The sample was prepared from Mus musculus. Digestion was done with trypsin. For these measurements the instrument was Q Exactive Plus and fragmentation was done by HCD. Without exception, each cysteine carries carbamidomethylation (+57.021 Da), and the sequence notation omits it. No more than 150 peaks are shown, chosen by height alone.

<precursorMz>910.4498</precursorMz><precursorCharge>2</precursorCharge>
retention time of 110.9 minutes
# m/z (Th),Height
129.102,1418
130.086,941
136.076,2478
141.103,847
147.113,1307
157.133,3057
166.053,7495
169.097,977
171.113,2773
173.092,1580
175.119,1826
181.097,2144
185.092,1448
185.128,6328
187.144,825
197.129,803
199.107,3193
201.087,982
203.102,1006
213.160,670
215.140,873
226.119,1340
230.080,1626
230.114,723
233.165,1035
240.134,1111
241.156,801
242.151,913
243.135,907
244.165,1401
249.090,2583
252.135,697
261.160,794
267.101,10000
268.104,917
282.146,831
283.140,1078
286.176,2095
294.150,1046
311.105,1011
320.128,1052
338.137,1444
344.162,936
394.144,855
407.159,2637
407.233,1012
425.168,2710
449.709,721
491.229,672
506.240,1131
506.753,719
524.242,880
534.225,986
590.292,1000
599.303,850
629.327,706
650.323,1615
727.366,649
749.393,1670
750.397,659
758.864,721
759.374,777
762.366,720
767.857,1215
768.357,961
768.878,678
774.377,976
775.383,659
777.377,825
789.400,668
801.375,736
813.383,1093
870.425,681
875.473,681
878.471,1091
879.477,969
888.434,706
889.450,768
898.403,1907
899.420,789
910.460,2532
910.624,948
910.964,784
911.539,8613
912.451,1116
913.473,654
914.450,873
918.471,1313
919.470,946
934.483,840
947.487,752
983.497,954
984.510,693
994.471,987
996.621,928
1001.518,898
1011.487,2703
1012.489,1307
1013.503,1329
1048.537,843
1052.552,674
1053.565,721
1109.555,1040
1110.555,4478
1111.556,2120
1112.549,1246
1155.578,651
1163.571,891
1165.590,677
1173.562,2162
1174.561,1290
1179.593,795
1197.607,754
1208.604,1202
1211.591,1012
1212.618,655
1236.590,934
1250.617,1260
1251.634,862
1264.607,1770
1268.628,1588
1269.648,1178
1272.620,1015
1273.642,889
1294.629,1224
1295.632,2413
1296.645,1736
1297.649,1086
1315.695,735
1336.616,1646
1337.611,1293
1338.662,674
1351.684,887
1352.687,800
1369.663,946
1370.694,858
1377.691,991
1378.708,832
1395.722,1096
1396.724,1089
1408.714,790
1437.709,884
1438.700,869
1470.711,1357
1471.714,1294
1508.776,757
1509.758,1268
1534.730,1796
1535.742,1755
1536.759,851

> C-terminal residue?
Methionine [M].

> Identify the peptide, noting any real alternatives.
LATPTYGDLNHLVSATM[+15.9949] (confidence 99%)

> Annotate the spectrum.
136.076 -> immonium Y; 157.133 -> a2; 166.053 -> y1; 185.128 -> b2; 203.102 -> y2-CH4SO; 249.090 -> y2-H2O; 267.101 -> y2; 268.104 -> y2 13C; 286.176 -> b3; 320.128 -> y3-H2O; 338.137 -> y3; 407.159 -> y4-H2O; 425.168 -> y4; 524.242 -> y5; 629.327 -> b6-H2O; 758.864 -> y14-H2O(2+); 767.857 -> y14(2+); 768.357 -> y14(2+) 13C; 768.878 -> b15-NH3(2+); 774.377 -> y7; 775.383 -> y7 13C; 801.375 -> b8-H2O; 888.434 -> y8; 914.450 -> b9-H2O; 983.497 -> y9-H2O; 1001.518 -> y9; 1109.555 -> y11-CH4SO; 1173.562 -> y11; 1174.561 -> y11 13C; 1272.620 -> y12-CH4SO; 1336.616 -> y12; 1337.611 -> y12 13C; 1395.722 -> b13; 1396.724 -> b13 13C; 1470.711 -> y14-CH4SO; 1471.714 -> y14-CH4SO 13C; 1534.730 -> y14; 1535.742 -> y14 13C; 1536.759 -> y14 13C2

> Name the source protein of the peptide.
Tubulin beta-3 chain (Tubb3, Q9ERD7), residues 217 to 233.

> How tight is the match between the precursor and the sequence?
Error +1.6 ppm vs. calculated m/z 910.4484.

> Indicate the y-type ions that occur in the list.
y1, y2, y3, y4, y5, y7, y8, y9, y11, y12 and y14.